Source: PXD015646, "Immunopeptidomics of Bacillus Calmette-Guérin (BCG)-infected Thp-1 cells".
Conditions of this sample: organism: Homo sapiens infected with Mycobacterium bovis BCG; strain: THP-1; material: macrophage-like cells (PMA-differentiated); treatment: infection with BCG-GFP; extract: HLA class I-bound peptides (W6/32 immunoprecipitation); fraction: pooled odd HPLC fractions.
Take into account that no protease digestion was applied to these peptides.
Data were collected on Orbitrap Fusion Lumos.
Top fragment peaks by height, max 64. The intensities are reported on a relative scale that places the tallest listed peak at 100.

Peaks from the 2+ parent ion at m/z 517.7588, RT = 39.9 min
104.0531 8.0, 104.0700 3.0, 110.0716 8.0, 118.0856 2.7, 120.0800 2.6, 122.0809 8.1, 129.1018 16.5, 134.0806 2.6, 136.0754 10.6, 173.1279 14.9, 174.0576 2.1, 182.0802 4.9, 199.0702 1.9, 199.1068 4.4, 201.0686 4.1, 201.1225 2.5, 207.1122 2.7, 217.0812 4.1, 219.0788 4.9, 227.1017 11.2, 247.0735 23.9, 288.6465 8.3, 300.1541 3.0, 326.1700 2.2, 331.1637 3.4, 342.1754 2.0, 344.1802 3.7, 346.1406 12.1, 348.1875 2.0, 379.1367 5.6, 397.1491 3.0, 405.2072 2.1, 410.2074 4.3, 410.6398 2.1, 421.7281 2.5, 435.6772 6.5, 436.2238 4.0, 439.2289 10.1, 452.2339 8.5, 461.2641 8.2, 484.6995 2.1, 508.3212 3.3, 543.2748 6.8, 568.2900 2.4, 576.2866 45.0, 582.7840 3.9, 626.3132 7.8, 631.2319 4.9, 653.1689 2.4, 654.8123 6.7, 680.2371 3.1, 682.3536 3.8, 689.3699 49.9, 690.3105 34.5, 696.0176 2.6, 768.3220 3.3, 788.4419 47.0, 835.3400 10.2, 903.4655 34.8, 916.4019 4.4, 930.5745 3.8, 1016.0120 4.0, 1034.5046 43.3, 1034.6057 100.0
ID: MDVLHRTY (high, 99%)
Mods: none
Calculated monoisotopic mass: 1033.5015 Da
Precursor error: +1.5 ppm
Bonds covered: 6 of 7
Protein match: Oxysterol-binding protein-related protein 3 (OSBPL3, Q9H4L5)
Interpreted peaks: [(104.0531, "M immonium"), (110.0716, "H immonium"), (136.0754, "Y immonium"), (182.0802, "y1"), (219.0788, "a2"), (247.0735, "b2"), (288.6465, "y4++"), (346.1406, "b3"), (439.2289, "y3"), (452.2339, "y7++"), (576.2866, "y4"), (689.3699, "y5"), (788.4419, "y6"), (903.4655, "y7"), (1034.5046, "p")]